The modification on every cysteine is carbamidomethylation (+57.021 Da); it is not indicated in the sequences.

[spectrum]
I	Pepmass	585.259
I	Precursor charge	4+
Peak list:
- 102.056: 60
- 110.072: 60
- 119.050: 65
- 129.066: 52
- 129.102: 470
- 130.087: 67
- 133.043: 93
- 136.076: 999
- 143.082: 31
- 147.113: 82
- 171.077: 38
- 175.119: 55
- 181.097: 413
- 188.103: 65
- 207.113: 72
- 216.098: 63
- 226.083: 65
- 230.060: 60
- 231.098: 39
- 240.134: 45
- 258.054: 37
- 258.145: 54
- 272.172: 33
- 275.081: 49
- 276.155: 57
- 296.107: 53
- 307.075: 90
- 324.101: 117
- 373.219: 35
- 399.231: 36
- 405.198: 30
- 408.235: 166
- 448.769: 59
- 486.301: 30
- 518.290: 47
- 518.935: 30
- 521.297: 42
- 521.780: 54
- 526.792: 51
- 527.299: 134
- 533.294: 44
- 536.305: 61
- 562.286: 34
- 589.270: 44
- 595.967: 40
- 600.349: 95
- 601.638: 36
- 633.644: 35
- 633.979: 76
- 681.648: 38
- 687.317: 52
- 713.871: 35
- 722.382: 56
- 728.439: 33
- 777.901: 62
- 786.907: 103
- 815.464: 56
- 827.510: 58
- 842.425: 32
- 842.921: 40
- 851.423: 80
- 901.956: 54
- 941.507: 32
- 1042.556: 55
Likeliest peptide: YCNTEECLKTGS[+79.9663]PGKKEEK - 85%; YCNTEECLKT[+79.9663]GSPGKKEEK - 10%
Localization is not certain.
PTMs: phosphorylation on S12; Share of listed intensity explained: 57%; Cleavages seen: 6 of 18; Taxon: Homo sapiens; Order not fixed by the main ion series: Y1-C2, N3-S12, P13-K15
Fragment ions (first sequence):
147.11: y1
276.16: y2
405.20: y3
533.29: y4
815.46: y7
408.24: y7^2
324.10: b2
129.10: y1-H2O
130.09: y1-NH3
258.15: y2-H2O
399.23: y7-H2O^2
941.51: y9-H3PO4
1042.56: y10-H3PO4
521.78: y10-H3PO4^2
722.38: y13-H3PO4^2
786.91: y14-H3PO4^2
851.42: y15-H3PO4^2
901.96: y16-H3PO4^2
296.11: a2
188.10: internal-NT-CO
216.10: internal-NT
231.10: internal-TE
275.08: internal-CN
102.06: immonium E
133.04: immonium C(cam)
136.08: immonium Y

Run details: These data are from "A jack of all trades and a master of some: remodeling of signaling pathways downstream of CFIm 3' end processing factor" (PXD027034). Sampled organism(s): Homo sapiens. Conditions of this sample: material: cultured cells (cell line). What were the spectra measured on? Q Exactive HF.